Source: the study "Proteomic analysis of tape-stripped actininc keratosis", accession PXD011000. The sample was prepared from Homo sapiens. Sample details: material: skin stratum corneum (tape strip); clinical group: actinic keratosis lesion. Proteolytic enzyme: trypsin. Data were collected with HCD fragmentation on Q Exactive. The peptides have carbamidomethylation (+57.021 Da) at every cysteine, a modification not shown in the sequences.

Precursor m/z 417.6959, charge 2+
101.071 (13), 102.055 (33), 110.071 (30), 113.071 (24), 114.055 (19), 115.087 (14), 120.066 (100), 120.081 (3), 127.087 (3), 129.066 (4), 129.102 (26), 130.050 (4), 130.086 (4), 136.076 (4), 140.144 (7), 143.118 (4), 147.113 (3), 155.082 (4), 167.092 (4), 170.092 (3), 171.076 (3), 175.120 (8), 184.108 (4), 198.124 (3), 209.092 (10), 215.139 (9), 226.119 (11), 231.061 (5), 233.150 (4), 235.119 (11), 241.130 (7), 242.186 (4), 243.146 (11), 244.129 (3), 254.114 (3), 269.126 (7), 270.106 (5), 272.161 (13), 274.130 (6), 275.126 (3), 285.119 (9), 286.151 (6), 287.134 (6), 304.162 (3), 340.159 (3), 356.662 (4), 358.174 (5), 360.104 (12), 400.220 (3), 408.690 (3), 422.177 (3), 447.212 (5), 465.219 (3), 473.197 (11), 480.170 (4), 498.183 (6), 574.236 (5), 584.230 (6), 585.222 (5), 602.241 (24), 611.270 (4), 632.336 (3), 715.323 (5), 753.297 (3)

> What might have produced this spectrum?
1. NKDDELT: high, 95%

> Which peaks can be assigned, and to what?
mz,ion
120.07,y1
233.15,y2
243.15,b2
358.17,b3
473.20,b4
602.24,b5
715.32,b6
102.06,y1-H2O
215.14,y2-H2O
574.24,y5-H2O
226.12,b2-NH3
340.16,b3-H2O
584.23,b5-H2O
585.22,b5-NH3
408.69,parent-H2O++
231.06,DD internal
244.13,KD internal
360.10,DDE internal

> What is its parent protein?
Cystatin-A (CSTA, P01040), residues 90 to 96.